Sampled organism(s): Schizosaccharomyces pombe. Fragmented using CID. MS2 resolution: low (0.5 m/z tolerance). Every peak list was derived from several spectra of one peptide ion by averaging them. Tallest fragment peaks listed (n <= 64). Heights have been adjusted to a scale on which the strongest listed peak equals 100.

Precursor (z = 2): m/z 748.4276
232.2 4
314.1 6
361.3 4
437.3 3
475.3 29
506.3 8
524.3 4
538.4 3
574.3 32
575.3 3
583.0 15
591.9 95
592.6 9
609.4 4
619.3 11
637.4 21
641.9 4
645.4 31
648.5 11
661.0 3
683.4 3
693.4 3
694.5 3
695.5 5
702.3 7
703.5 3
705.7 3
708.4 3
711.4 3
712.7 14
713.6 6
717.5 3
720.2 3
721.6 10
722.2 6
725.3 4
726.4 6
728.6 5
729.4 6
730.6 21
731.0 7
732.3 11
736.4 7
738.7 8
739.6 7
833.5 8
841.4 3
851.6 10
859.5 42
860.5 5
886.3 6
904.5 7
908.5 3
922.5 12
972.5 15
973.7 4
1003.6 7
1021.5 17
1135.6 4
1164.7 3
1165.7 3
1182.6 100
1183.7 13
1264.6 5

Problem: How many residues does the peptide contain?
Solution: Peptide length = 14 residues.

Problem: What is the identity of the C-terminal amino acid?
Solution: It is arginine (R).

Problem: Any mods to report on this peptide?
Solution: Negative.

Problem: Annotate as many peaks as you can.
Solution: 232.2 [y2+ +GR], 361.3 [y3+ +E], 475.3 [y4+ +N], 574.3 [y5+ +V], 645.4 [y6+ +A], 859.5 [y8+ +LT], 972.5 [y9+ +L], 1182.6 [y11+ +PL], 591.9 [y11++], 648.5 [y12++ +I], 314.1 [b3+ +EAI], 524.3 [b5+ +PL], 637.4 [b6+ +L], 851.6 [b8+ +LT], 922.5 [b9+ +A], 1021.5 [b10+ +V], 1135.6 [b11+ +N], 1264.6 [b12+ +E], 729.4 [y7-NH3+], 841.4 [y8-H2O+], 1164.7 [y11-H2O+], 583.0 [y11-H2O++], 506.3 [b5-H2O+], 619.3 [b6-H2O+], 732.3 [b7-H2O+], 833.5 [b8-H2O+], 904.5 [b9-H2O+], 1003.6 [b10-H2O+], 609.4 [a6+], 575.3 [y5+ isotope], 860.5 [y8+ isotope], 1183.7 [y11+ isotope]

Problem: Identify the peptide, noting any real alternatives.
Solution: {"EAIPLLLTAVNEGR": "very strong"}

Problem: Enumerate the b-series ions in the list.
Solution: b3, b5, b6, b8, b9, b10, b11 and b12.